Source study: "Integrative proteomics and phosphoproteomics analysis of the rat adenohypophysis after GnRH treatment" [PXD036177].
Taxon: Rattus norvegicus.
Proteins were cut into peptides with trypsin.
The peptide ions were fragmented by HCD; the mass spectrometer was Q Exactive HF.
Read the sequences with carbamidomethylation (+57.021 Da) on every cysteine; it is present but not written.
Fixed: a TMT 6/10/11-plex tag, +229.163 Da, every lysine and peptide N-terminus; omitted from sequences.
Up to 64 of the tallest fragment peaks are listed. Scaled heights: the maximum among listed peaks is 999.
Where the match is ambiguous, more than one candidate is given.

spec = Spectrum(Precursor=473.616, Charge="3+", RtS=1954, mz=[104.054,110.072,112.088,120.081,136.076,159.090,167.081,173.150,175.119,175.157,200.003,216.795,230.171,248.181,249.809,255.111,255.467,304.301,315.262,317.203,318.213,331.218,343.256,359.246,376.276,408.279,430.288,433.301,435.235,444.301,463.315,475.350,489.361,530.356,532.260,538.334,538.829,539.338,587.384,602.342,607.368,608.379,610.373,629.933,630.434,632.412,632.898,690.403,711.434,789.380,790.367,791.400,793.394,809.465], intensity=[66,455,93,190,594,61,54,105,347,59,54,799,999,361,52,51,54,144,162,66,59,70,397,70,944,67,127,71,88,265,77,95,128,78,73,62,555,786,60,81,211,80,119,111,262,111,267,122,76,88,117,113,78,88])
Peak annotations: 136.076 is immonium Y | 230.171 is intact tag | 331.218 is b1 | 359.246 is y1-NH3 | 376.276 is y1 | 444.301 is b2 | 539.338 is y2 | 607.368 is b3 | 610.373 is y3 | 690.403 is b4-H2O | 711.434 is y4 | 809.465 is b5
Shortlist: {"TIYTTAYK": "secure"}
Modifications: only the fixed ones; Chemical formula: C61[13C]8H109N11[15N]2O18; Explained intensity: 40%; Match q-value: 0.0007; Stretches of unproven order: none